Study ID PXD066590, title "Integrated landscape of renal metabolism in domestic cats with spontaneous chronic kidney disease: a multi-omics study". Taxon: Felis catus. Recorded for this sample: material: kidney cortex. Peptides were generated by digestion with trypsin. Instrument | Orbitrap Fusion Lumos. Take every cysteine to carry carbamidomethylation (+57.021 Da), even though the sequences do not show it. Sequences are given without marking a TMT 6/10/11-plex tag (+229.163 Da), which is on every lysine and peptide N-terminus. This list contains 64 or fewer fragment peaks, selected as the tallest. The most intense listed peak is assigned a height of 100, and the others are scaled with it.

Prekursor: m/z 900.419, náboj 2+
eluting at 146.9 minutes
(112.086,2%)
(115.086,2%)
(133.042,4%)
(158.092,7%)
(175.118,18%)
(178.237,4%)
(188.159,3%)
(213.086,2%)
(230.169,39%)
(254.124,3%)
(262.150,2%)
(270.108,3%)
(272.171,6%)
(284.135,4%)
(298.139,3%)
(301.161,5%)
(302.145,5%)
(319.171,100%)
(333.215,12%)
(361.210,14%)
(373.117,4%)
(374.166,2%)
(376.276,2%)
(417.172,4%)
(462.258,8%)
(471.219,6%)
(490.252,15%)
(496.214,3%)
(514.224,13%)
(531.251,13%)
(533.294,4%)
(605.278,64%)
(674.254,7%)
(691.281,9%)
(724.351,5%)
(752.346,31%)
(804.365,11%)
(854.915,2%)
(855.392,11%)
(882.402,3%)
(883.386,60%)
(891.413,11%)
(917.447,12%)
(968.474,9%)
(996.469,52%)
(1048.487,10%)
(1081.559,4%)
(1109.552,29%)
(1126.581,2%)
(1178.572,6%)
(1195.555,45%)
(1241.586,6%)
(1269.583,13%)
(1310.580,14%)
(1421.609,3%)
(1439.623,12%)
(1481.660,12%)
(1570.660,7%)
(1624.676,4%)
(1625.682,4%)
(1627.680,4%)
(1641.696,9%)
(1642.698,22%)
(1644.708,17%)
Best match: MEDFMLLCPDGSR
Confidence: almost certain, 99%
Next best: none
Mods: only the fixed ones | Molecular formula: C73[13C]4H123N18[15N]O24S3 | Monoisotopic mass: 1798.8255 Da | Matched intensity: 85% | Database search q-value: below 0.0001 | From protein: Serotransferrin (TF, A0ABI7XZV6) | Protein positions: 585-597 | Protein's organism: Felis catus
Peak assignments: 175.118 is y1, 262.150 is y2, 319.171 is y3, 531.251 is y5, 691.281 is y6, 804.365 is y7, 917.447 is y8, 1048.487 is y9, 1195.555 is y10, 1310.580 is y11, 1439.623 is y12, 361.210 is b1, 490.252 is b2, 605.278 is b3, 752.346 is b4, 883.386 is b5, 996.469 is b6, 1109.552 is b7, 1269.583 is b8, 1481.660 is b10, 158.092 is y1-NH3, 301.161 is y3-H2O, 302.145 is y3-NH3, 417.172 is y4-NH3, 514.224 is y5-NH3, 674.254 is y6-NH3, 1421.609 is y12-H2O, 333.215 is a1, 462.258 is a2, 724.351 is a4, 855.392 is a5, 968.474 is a6, 1081.559 is a7, 1241.586 is a8, 891.413 is precursor-H2O++, 213.086 is int(PD), 270.108 is int(PDG), 373.117 is int(CPD), 112.086 is imm. R-NH3, 133.042 is imm. C(cam), 230.169 is intact tag